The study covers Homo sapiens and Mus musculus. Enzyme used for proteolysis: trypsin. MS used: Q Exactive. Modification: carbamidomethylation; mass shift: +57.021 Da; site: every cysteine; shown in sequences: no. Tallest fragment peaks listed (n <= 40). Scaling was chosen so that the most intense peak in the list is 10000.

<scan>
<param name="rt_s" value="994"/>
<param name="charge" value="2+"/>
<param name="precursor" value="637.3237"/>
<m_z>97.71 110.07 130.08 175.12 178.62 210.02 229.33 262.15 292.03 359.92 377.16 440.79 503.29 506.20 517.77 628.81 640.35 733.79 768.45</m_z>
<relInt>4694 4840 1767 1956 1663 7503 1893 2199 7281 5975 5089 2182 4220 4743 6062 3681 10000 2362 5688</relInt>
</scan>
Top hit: [Gln->pyro-Glu]-QQHEKHLQSR (very strong, 99%)
PTMs: cyclisation to pyroglutamate on the N-terminus
Molecular formula: C53H84N20O17
Monoisotopic mass: 1272.6323 Da
Intensity explained: 58%
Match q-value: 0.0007
Order not fixed by the main ion series: Q1-Q2, L7-Q8
Interpreted peaks:
y5	640.35
y8++	517.77
y6	768.45
b3	377.16
imm. H	110.07
b4	506.20
y4	503.29
precursor-NH3++	628.81
y2	262.15
y1	175.12